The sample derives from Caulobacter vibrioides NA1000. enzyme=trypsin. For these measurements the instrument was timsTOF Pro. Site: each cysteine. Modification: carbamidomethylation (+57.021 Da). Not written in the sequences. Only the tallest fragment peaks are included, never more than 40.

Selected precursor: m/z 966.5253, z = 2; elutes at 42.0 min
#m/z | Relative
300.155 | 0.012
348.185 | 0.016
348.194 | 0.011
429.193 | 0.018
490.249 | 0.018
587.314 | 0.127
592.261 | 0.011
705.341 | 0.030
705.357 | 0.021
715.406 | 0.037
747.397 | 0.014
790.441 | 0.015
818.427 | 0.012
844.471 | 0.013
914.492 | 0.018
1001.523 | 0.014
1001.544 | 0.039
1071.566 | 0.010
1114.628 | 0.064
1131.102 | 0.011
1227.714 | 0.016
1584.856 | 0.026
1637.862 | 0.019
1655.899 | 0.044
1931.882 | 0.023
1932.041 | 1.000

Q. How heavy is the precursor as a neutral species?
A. The m/z less the proton mass (1.00728), all multiplied by 2, is 1931.036 Da.

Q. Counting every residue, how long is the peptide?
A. Residue count: 17.

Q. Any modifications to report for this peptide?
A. None to report.

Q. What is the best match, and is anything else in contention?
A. YLALDELLSAQKPLSDR
How sure: very high

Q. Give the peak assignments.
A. internal ALD 300.155, b3 348.194, y5 587.314, b6 705.341, y6 715.406, b7 818.427, y8 914.492, y9 1001.544, b10-H2O 1071.566, y10 1114.628, y11 1227.714, y14 1584.856, y15-H2O 1637.862, y15 1655.899, p 1932.041

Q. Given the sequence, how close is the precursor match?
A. The calculated m/z is 966.5255, so the error is -0.2 ppm.